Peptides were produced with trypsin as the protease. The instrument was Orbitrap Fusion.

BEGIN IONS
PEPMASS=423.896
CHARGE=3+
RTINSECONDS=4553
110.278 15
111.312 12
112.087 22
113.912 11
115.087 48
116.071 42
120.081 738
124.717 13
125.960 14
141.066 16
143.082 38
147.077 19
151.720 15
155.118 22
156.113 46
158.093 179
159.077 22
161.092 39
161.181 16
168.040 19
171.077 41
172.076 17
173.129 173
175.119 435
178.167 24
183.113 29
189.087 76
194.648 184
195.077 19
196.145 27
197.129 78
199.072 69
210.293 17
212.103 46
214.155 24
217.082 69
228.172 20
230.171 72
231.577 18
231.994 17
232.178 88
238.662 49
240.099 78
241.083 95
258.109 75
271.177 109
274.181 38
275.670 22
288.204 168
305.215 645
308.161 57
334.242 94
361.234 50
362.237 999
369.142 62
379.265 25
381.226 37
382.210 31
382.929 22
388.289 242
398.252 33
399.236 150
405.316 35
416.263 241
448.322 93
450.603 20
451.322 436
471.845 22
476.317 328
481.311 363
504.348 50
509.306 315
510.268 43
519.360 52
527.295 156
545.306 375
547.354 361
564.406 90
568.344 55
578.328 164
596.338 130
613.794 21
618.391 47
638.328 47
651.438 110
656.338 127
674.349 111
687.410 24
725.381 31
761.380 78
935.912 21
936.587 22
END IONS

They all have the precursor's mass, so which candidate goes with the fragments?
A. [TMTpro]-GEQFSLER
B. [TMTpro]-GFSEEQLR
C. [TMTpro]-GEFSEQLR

[TMTpro]-GFSEEQLR, choice B. Ion types: b and y; matched: 2 for A, 10 for B and 6 for C.

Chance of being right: 99%
Explained peaks: 362.237 (b1), 120.081 (immonium F), 305.215 (whole tag), 175.119 (y1), 545.306 (y4), 481.311 (a2), 509.306 (b2), 416.263 (y3), 158.093 (y1-NH3), 288.204 (y2), 578.328 (b3-H2O), 527.295 (y4-H2O), 399.236 (y3-NH3), 596.338 (b3), 656.338 (y5-H2O), 674.349 (y5), 271.177 (y2-NH3), 334.242 (a1), 240.099 (internal EQ-H2O), 761.380 (y6), 189.087 (internal SE-CO), 258.109 (internal EQ), 217.082 (internal SE), 199.072 (internal SE-H2O), 568.344 (a3), 398.252 (y3-H2O), 725.381 (b4), 112.087 (immonium R-NH3)